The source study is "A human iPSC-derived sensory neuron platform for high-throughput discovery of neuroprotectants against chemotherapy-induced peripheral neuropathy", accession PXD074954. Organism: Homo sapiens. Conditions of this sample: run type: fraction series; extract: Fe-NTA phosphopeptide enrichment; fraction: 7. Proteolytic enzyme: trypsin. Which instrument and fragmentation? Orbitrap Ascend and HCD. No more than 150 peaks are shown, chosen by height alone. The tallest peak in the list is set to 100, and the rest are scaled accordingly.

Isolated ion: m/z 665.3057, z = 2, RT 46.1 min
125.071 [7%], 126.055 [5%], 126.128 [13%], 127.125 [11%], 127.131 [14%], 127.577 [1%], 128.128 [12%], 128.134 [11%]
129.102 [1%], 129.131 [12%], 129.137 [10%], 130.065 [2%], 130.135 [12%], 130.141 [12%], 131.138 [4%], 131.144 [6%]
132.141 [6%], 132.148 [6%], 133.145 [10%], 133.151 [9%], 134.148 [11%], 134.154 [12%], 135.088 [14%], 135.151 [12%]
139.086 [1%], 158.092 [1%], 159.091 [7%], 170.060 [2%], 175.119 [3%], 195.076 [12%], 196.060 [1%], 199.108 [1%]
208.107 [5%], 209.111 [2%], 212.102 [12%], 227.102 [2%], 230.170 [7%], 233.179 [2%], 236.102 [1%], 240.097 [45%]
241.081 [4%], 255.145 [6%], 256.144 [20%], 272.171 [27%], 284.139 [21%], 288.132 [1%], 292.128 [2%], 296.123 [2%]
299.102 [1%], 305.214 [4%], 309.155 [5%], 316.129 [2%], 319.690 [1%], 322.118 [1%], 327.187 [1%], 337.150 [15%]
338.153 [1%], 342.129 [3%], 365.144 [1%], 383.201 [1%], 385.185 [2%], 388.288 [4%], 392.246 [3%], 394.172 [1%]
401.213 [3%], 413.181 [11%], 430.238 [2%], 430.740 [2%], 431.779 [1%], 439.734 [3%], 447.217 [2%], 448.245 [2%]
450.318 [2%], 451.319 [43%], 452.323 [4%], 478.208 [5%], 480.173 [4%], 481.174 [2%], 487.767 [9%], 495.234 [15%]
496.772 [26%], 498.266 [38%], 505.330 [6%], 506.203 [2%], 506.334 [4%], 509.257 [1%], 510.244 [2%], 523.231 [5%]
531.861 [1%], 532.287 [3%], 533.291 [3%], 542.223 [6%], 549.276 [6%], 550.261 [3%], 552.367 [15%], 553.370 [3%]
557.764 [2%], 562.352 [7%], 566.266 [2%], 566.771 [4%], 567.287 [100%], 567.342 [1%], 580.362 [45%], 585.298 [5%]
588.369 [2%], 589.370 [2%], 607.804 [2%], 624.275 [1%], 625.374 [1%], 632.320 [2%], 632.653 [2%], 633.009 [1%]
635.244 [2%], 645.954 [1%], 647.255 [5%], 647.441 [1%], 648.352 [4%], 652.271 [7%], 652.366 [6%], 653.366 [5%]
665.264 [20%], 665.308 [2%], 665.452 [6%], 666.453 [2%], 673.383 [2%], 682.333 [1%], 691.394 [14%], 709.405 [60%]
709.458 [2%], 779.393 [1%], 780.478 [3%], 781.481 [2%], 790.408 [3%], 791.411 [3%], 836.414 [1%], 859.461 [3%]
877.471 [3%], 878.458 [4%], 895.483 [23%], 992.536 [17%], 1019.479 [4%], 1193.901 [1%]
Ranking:
  (+42.01)-T(+79.97)NPWEEK(+304.21) (0.99)
Chemical formula: C50[13C]7H86N11[15N]2O21P | Monoisotopic mass: 1328.5974 Da | Precursor mass error: -0.4 ppm | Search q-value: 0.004 | Protein's organism: Homo sapiens | Observed mass: 1328.597 Da
Fragment ions: y1 451.319; y2 580.362; y3 709.405; y4 895.483; y4^2 448.245; y5 992.536; y5^2 496.772; y2-18 562.352; y3-18 691.394; y4-18 877.471; y4-17 878.458; y4-17^2 439.734; y5-18^2 487.767; b2-98 240.097; b3-98 337.150; b4-98 523.231; b5-98 652.271; prec^2 665.308; int(NP) 212.102; int(PW-28) 256.144; int(PW) 284.139; int(WE-28) 288.132; int(WE) 316.129; int(PWE) 413.181; int(PWEE) 542.223; imm. W 159.091; whole tag 305.214; tag reporter 126.128; tag reporter 127.125; tag reporter 127.131; tag reporter 128.128; tag reporter 128.134; tag reporter 129.131; tag reporter 129.137; tag reporter 130.135; tag reporter 130.141; tag reporter 131.138; tag reporter 131.144; tag reporter 132.141; tag reporter 132.148; tag reporter 133.145; tag reporter 133.151; tag reporter 134.148; tag reporter 134.154; tag reporter 135.151; b3-98 isotope 338.153; y1 isotope 452.323